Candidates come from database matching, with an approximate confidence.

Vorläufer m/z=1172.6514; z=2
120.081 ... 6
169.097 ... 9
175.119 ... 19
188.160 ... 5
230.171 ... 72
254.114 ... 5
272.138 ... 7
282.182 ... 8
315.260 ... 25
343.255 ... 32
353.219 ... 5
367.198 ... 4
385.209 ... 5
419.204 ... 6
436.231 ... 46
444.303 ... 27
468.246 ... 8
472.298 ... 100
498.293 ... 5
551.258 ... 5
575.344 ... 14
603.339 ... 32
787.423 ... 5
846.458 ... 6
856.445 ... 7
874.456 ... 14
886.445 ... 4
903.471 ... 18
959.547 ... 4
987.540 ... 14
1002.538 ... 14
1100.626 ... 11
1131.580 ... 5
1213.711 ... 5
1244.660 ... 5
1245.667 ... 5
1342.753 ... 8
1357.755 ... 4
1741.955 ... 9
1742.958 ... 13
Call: (+229.16)-LEMPSSLLLEVPALADFNR (confidence 0.99)
Modifications: a TMT 6/10/11-plex tag on the N-terminus; Error: +7.3 ppm; Intensity explained: 98%; Backbone bonds with an ion: 13 of 18; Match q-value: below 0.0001; Source protein: Dystrophin (Dmd, P11531); Residues: 2452-2470; Species: Mus musculus; Neutral mass: 2343.288 Da; Order taken from the database: P4-S5, P12-A15, F17-N18
Interpreted peaks: 175.119 y1 +R, 436.231 y3 +FN, 551.258 y4 +D, 903.471 y8, 1002.538 y9 +V, 1131.580 y10 +E, 1244.660 y11 +L, 1357.755 y12 +L, 1741.955 y16, 343.255 b1 +(+229.16)-L, 472.298 b2 +E, 603.339 b3 +M, 787.423 b5 +PS, 874.456 b6 +S, 987.540 b7 +L, 1100.626 b8 +L, 1213.711 b9 +L, 1342.753 b10 +E, 272.138 y2-NH3, 419.204 y3-NH3, 886.445 y8-NH3, 856.445 b6-H2O, 315.260 a1, 444.303 a2, 575.344 a3, 846.458 a6, 959.547 a7, 169.097 int PA, 282.182 int PAL, 353.219 int PALA, 385.209 int PSSL, 468.246 int PALAD, 498.293 int PSSLL, 120.081 Imm-F, 230.171 intact tag, 1245.667 y11 isotope, 1742.958 y16 isotope

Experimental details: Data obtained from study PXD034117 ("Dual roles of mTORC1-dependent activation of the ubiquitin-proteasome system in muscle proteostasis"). The biological source of the sample is Mus musculus. Recorded for this sample: material: skeletal muscle. Protease: trypsin. Mass spectrometer used: Q Exactive HF.